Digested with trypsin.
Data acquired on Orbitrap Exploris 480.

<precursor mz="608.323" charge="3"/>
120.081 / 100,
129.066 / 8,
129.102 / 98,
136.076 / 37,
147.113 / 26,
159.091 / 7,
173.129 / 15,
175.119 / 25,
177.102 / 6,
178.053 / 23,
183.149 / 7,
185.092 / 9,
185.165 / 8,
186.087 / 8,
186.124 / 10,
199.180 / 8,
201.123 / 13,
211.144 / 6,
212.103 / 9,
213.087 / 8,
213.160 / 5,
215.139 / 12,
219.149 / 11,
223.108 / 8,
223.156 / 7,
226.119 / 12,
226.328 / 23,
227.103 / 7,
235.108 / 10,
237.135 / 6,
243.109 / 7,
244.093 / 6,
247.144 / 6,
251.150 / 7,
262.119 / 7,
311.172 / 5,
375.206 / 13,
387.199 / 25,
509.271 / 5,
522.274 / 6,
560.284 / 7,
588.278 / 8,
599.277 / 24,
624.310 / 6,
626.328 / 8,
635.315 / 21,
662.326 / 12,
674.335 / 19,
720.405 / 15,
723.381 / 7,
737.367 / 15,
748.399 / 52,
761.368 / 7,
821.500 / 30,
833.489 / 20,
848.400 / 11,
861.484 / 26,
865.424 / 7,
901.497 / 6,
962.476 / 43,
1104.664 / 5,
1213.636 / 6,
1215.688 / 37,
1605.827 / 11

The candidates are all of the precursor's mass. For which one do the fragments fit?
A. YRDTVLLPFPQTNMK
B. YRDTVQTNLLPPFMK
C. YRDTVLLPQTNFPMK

C; YRDTVLLPQTNFPMK.

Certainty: confident
Assigned peaks: y(1) 147.113, y(3) 375.206, y(4) 522.274, y(6) 737.367, y(7) 865.424, y(8) 962.476, b(5) 635.315, b(6) 748.399, b(7) 861.484, y(1)-H2O 129.102, y(7)-NH3 848.400, a(6) 720.405, a(7) 833.489, int(PQTNF) 588.278, immonium F 120.081, immonium Y 136.076